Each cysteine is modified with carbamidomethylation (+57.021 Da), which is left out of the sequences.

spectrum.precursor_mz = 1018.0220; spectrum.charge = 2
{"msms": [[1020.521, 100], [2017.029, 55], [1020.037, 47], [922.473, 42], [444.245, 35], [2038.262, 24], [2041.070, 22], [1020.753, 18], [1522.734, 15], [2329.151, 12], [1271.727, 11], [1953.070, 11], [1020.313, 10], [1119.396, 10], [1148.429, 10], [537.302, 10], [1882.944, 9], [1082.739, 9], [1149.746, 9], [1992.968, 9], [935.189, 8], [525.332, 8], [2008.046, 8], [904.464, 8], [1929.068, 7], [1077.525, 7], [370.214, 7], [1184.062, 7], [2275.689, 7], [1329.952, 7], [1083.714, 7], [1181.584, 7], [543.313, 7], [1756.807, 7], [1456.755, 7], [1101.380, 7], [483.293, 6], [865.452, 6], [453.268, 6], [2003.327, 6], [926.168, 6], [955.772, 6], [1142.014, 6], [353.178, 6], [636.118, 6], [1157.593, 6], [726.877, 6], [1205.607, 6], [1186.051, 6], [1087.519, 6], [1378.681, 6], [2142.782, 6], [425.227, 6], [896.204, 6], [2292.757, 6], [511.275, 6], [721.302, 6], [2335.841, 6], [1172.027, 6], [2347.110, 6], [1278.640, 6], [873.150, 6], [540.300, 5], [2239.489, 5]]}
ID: QAGLLAVM(+15.99)AQLGCYVPAEK
Confidence: 60%
Measured neutral mass: 2034.029 Da
Interpreted peaks: {"444.245": "y4", "543.313": "y5", "370.214": "b4", "483.293": "b5", "353.178": "b4-NH3", "537.302": "b6-NH3"}

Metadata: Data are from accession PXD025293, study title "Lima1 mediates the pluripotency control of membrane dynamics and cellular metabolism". Species sampled: Mus musculus. Sample details: treatment: proximity-dependent biotinylation of Lima1 interactors; extract: anti-biotin antibody enrichment of biotinylated peptides. Proteins were subjected to digestion with trypsin. Acquired on timsTOF Pro. The software merged each recognised isotope cluster into one peak at charge 1.